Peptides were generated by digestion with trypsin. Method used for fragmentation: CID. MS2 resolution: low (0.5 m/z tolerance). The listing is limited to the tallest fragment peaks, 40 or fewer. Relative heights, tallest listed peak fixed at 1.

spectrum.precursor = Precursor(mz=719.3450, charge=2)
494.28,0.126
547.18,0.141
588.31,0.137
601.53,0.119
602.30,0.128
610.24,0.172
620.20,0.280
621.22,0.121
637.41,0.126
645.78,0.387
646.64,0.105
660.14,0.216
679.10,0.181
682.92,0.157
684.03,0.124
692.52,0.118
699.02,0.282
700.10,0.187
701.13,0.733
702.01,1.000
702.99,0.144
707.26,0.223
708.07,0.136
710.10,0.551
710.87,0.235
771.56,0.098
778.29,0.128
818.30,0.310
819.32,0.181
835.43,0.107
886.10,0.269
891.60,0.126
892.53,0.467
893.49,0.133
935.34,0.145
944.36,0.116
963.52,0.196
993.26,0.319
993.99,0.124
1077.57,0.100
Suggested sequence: FQSSAVSALQEAAE (prob. 0.50)
Observed mass: 1436.675 Da
Peak annotations: 547.18 y5, 660.14 y6, 818.30 y8, 620.20 b6, 707.26 b7, 778.29 b8, 602.30 b6-H2O, 710.10 prec-H2O++, 621.22 b6 M+1, 819.32 y8 M+1